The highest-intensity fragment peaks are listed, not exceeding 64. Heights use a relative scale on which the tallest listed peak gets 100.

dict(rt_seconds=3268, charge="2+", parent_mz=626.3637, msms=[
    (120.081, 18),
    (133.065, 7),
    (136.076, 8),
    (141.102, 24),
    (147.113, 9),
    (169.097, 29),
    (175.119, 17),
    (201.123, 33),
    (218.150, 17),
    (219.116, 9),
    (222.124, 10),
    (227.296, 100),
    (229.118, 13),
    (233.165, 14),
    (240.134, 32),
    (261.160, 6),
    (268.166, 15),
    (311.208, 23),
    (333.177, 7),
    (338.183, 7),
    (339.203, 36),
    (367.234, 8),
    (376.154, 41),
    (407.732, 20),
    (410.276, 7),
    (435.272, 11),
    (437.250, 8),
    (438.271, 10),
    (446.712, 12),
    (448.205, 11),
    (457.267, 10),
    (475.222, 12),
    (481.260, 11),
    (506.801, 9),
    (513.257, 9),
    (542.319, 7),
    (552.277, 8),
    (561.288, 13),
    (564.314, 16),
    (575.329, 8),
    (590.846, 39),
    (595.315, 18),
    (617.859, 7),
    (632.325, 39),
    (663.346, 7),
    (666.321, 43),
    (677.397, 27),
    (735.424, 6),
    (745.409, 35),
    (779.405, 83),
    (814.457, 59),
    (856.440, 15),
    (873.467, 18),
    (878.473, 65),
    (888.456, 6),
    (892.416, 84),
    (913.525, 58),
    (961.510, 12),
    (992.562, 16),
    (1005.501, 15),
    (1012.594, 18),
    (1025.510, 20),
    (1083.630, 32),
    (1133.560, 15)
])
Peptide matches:
- APAVVHIELFR: secure
Modifications: none
Error: -0.6 ppm
Share of listed intensity explained: 39%
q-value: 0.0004
Source protein: Serine protease HTRA1 (HTRA1, Q92743)
Species: Homo sapiens
Neutral mass: 1250.713 Da
Fragment ions:
imm F	120.081
a2	141.102
b2	169.097
y1	175.119
b3-18	222.124
b3	240.134
PAV internal	268.166
a4	311.208
b4	339.203
PAVV internal	367.234
y6(2+)	407.732
a5	410.276
y3	435.272
b5	438.271
y7(2+)	457.267
y8(2+)	506.801
y9(2+)	542.319
y4	564.314
b6	575.329
y10(2+)	590.846
y5	677.397
y6	814.457
y7	913.525
y8	1012.594
y9	1083.630

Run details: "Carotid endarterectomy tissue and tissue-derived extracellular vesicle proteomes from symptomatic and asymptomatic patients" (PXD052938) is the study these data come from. The sample derives from Homo sapiens. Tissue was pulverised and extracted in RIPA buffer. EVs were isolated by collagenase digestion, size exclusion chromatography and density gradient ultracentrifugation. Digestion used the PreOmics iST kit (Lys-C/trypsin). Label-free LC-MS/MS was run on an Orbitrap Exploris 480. Digestion protease: trypsin. Instrument: Orbitrap Exploris 480; fragmentation: HCD.